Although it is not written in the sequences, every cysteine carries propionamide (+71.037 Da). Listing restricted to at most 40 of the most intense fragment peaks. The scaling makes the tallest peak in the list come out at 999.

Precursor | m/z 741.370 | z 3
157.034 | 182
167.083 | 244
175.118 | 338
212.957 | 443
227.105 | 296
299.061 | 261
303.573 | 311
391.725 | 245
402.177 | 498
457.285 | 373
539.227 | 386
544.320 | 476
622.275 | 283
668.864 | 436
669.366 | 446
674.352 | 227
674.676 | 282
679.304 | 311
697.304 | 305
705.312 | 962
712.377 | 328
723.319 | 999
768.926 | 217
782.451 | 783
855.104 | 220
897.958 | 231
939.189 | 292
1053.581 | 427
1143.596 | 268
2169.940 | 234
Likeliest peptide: GGSPEEELSPSVAEAPVEKPGR
Estimated confidence: 0.90
Modified residues: none
Molecular formula: C94H152N26O36
Theoretical neutral mass: 2221.0863 Da
Share of listed intensity explained: 34%
From protein: Chromosome 23 C6orf47 homolog (C23H6orf47, A0AAA9SWL7)
Species: Bos taurus
Residues the ladder does not order: G1-E5, P10-V12, A13-A15, P16-E18, K19-G21
Identified fragments: 782.451 y_7, 669.366 y_13^2+ isotope, 668.864 y_13^2+, 1053.581 y_10, 457.285 y_4, 175.118 y_1, 712.377 y_14^2+, 391.725 y_7^2+, 897.958 y_17^2+, 768.926 y_15^2+

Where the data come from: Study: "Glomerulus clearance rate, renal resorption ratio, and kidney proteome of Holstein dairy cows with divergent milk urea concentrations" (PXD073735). The sample is from Bos taurus. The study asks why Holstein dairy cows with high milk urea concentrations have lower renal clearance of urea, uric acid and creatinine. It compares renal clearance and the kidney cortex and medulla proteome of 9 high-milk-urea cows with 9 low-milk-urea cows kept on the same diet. Conditions of this sample: strain: German Holstein; material: kidney cortex and medulla; medium: total mixed ration, 15% crude protein. The proteins had been digested by trypsin. MS used: Q Exactive HF.